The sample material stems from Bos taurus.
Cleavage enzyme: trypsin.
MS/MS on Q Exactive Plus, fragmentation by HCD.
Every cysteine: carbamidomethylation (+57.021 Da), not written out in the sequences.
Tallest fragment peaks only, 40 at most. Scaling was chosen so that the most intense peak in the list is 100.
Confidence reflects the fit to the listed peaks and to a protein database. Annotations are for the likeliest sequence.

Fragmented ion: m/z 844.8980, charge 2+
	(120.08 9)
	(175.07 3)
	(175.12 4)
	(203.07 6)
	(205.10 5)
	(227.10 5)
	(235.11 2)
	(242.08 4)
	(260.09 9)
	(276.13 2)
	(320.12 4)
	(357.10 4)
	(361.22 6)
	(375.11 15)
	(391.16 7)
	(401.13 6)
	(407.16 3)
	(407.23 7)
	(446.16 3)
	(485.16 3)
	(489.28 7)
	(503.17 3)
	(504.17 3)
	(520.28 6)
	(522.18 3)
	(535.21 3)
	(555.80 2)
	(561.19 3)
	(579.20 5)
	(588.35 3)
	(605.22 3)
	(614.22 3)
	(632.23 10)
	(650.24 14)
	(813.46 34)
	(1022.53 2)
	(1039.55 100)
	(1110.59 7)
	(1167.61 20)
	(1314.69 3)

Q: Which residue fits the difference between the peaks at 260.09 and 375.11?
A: It works out to 115.02, which fits aspartate (D) (residue mass 115.03).

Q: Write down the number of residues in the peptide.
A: The peptide is 16 residues long.

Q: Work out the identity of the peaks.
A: 175.12 -> y1 +R | 361.22 -> y3 +SV | 489.28 -> y4 +Q | 588.35 -> y5 +V | 813.46 -> y7 +PQ | 1039.55 -> y9 +PQ(+0.98) | 520.28 -> y9++ | 1110.59 -> y10 +A | 555.80 -> y10++ | 1167.61 -> y11 +G | 1314.69 -> y12 +F | 203.07 -> b2 +DS | 260.09 -> b3 +G | 375.11 -> b4 +D | 522.18 -> b5 +F | 579.20 -> b6 +G | 650.24 -> b7 +A | 1022.53 -> y9-NH3 | 242.08 -> b3-H2O | 357.10 -> b4-H2O | 504.17 -> b5-H2O | 561.19 -> b6-H2O | 632.23 -> b7-H2O | 175.07 -> a2 | 205.10 -> FG internal | 227.10 -> PQ(+0.98) internal | 276.13 -> FGA internal | 320.12 -> GDF internal | 391.16 -> DFGA internal | 407.16 -> SGDF internal | 120.08 -> immonium F

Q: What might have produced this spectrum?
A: DSGDFGAPQ(+0.98)PQVQSVR - 95%

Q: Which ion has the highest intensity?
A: The m/z 1039.55 peak is y9, meaning the last 9 residues (PQPQVQSVR), charge 1+.

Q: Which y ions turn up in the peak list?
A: y1, y3, y4, y5, y7, y9, y10, y11 and y12.

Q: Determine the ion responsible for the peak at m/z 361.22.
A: The ion at m/z 361.22 is y3, corresponding to the last 3 residues (SVR), charge 1+.